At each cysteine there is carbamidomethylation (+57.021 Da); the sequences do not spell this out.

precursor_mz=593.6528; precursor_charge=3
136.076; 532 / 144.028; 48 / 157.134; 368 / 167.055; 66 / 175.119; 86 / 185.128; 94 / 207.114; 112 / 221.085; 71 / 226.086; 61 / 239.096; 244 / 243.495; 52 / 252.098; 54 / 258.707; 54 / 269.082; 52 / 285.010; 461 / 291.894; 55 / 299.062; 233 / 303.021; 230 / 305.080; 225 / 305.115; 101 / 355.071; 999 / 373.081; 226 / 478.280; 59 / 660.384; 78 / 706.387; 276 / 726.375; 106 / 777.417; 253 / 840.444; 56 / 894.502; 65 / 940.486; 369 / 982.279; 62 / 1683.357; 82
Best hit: AIQGENIIYALS[+27.9949]GFVR
Certainty: possible
Precursor neutral mass: 1777.937 Da
Peak assignments: 175.119 = y1; 478.280 = y4; 706.387 = y6; 777.417 = y7; 940.486 = y8; 185.128 = b2; 726.375 = b7; 157.134 = a2; 136.076 = immonium Y

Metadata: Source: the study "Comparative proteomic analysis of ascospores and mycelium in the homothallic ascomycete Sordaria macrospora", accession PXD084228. The origin of the sample is Sordaria macrospora. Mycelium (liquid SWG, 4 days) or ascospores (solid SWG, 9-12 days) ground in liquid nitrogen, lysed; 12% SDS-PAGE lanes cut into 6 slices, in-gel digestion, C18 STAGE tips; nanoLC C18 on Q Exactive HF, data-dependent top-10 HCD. Conditions of this sample: genotype: wild type; medium: SWG medium. The protein sample was treated with trypsin for digestion. Which instrument and fragmentation? Q Exactive HF and HCD.